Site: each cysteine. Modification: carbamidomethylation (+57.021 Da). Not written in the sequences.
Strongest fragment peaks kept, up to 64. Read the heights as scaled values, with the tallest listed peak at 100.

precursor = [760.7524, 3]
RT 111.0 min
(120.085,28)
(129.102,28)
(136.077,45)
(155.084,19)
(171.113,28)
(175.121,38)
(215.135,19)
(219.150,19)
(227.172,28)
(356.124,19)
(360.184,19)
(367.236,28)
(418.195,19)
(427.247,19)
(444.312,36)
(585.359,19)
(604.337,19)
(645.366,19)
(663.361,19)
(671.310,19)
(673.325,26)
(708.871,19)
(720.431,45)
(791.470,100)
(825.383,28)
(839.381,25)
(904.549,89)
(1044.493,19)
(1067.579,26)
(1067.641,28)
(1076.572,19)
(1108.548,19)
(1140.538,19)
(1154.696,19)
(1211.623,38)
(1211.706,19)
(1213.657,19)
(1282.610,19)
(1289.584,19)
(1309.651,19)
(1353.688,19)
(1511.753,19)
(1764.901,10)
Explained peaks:
y4 444.312
y6 720.431
y7 791.470
y8 904.549
y14 1511.753
b2 171.113
b13 1213.657
y1-H2O 129.102
y12-NH3 1309.651
y17-H2O 1764.901
Y immonium 136.077
ID: VAIITGITGQDGSYLAEFLLAK, strong
Modifications: none
Formula: C105H170N24O32
Calculated monoisotopic mass: 2279.2413 Da
Intensity explained: 38%
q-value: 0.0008

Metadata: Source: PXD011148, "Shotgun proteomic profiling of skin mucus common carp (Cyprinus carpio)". Sample from Cyprinus carpio. Sample details: material: skin mucus; treatment: non-exposed control; group: non-exposed control. Digestion was done with trypsin. Measured on TripleTOF 5600.